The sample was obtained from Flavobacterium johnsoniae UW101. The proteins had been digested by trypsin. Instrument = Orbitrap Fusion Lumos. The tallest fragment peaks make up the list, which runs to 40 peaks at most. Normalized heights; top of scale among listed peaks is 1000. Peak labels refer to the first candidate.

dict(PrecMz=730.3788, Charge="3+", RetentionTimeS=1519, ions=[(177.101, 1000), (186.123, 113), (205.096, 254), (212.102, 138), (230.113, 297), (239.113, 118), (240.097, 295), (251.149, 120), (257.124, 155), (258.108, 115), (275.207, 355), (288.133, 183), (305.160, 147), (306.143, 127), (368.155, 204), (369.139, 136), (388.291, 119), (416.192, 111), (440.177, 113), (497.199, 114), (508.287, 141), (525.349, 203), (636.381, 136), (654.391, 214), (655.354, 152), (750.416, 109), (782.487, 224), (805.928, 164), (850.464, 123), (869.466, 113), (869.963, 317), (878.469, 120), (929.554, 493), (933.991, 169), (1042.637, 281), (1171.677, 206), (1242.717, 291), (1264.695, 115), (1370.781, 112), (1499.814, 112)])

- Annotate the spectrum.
  y_2+ (275.207); y_3+ (388.291); y_4+ (525.349); y_5+ (654.391); y_6+ (782.487); y_7+ (929.554); y_8+ (1042.637); y_9+ (1171.677); y_10+ (1242.717); y_11+ (1370.781); y_12+ (1499.814); y_12++ (750.416); y_14++ (878.469); b_2+ (205.096); b_3+ (306.143); y_5-H2O+ (636.381); y_13-NH3++ (805.928); y_14-H2O++ (869.466); y_14-NH3++ (869.963); y_15-NH3++ (933.991); b_3-H2O+ (288.133); b_4-H2O+ (416.192); a_2+ (177.101); internal-TQ-H2O (212.102); internal-TQ (230.113); internal-QE-H2O (240.097); internal-HI (251.149); internal-QQ (257.124); internal-QE (258.108); internal-KEHI (508.287)

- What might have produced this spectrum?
  GFTQQQEQAEIFKEHIKK (confidence 99%)

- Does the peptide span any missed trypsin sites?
  missed=2; after K13 and K17.

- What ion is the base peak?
  The m/z 177.101 peak is a_2+, meaning the first 2 residues (GF), charge 1+, minus CO.